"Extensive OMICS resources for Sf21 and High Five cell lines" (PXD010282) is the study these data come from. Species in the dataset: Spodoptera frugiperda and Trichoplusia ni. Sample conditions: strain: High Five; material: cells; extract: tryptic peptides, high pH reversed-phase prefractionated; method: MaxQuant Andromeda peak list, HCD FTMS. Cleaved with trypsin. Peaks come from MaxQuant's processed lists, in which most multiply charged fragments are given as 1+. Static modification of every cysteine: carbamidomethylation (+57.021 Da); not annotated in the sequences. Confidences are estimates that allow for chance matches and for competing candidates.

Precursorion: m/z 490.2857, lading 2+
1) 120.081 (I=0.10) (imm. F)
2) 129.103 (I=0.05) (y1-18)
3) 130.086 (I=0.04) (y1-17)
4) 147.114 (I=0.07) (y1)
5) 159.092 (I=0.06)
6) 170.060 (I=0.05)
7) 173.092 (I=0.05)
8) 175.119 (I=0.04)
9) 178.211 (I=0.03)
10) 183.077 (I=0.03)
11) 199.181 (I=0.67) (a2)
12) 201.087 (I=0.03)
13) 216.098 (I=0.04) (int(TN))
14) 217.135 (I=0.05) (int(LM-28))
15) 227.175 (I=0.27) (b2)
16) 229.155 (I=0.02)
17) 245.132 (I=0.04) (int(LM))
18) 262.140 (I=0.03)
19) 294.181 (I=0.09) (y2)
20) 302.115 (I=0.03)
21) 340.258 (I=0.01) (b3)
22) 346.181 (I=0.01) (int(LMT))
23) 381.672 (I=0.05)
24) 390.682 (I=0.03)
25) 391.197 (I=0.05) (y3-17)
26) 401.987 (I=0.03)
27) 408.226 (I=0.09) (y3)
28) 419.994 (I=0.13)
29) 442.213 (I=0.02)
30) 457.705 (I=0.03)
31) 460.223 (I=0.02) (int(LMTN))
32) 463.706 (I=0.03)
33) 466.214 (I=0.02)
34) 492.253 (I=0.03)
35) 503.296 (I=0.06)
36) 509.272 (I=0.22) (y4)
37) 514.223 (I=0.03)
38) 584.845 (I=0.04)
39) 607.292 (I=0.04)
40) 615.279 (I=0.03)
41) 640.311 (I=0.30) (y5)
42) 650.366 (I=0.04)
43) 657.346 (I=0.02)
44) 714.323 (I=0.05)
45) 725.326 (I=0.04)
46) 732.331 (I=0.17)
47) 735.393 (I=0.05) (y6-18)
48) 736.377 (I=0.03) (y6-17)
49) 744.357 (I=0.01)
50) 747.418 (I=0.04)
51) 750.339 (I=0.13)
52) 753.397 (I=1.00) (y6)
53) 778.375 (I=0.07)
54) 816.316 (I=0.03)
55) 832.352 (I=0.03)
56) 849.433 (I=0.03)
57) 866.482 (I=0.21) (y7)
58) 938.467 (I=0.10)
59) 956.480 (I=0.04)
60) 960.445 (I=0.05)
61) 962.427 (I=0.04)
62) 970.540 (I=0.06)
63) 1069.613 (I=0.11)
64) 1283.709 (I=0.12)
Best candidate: IILMTNFK
Probability: 99%
Modifications: none
Molecular formula: C46H78N10O11S
Calculated monoisotopic mass: 978.5572 Da
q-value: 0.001
Stretches of unproven order: none